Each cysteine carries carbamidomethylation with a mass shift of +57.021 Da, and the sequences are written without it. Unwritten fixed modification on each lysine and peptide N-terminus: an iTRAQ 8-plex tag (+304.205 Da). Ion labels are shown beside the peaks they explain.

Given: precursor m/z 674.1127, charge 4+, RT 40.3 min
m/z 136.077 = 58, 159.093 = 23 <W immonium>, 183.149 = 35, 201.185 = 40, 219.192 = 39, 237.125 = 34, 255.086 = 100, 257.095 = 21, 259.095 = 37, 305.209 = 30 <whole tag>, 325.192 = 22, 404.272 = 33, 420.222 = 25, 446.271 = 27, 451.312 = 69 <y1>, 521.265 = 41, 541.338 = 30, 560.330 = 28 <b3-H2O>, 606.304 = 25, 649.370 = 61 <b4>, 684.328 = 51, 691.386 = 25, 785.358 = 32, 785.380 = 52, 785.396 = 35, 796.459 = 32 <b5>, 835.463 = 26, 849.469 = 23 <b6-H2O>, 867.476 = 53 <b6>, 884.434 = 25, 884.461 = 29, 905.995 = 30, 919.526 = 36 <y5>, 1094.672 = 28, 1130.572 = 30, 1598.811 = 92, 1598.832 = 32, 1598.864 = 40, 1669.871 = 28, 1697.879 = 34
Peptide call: SVSAFAPIVNPINCPWGQK
Confidence: highly likely
Theoretical neutral mass: 2692.4621 Da; Precursor error: -15.0 ppm; Intensity explained: 24%

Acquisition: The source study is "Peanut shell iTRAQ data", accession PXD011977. The sample is from Arachis hypogaea. Sample details: run type: fraction series; material: shell; extract: high-pH reversed-phase peptide fraction; itraq channels: mixed treatment conditions. Protein digestion was performed with trypsin. Instrument: TripleTOF 5600.